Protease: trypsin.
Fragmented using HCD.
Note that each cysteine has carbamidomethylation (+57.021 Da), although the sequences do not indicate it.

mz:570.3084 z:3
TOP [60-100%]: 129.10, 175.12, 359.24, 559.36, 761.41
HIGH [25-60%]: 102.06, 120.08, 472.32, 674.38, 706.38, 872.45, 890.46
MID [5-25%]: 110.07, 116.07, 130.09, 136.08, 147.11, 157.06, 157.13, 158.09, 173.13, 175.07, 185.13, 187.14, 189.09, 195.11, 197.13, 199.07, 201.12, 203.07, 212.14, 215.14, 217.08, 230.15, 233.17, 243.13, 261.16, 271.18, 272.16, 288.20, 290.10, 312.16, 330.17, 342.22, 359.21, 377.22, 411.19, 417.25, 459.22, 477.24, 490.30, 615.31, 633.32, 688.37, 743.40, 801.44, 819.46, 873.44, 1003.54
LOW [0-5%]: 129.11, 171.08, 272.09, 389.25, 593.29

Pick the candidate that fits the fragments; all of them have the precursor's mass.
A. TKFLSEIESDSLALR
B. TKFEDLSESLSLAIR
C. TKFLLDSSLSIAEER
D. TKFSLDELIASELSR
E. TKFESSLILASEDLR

Option A.

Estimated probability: 0.99
Identified fragments:
  102.06 E immonium
  120.08 F immonium
  129.11 R immonium
  157.13 internal LA-CO
  158.09 y1-NH3
  173.13 internal LS-CO
  175.07 internal SD-CO
  175.12 y1
  185.13 internal LA
  189.09 internal SE-CO
  199.07 internal SE-H2O
  201.12 internal LS
  203.07 internal SD
  212.14 b2-H2O
  215.14 internal EI-CO
  217.08 internal SE
  230.15 b2
  233.17 internal FL-CO
  243.13 internal EI
  261.16 internal FL
  271.18 y2-NH3
  272.09 internal SDS-H2O
  272.16 internal SLA
  288.20 y2
  290.10 internal SDS
  312.16 internal LSE-H2O
  330.17 internal LSE
  342.22 y3-NH3
  359.21 b3-H2O
  359.24 y3
  377.22 b3
  389.25 internal KFL
  472.32 y4
  477.24 internal FLSE
  490.30 b4
  559.36 y5
  674.38 y6
  688.37 b6-H2O
  706.38 b6
  743.40 y7-H2O
  761.41 y7
  801.44 b7-H2O
  819.46 b7
  872.45 y8-H2O
  890.46 y8
  1003.54 y9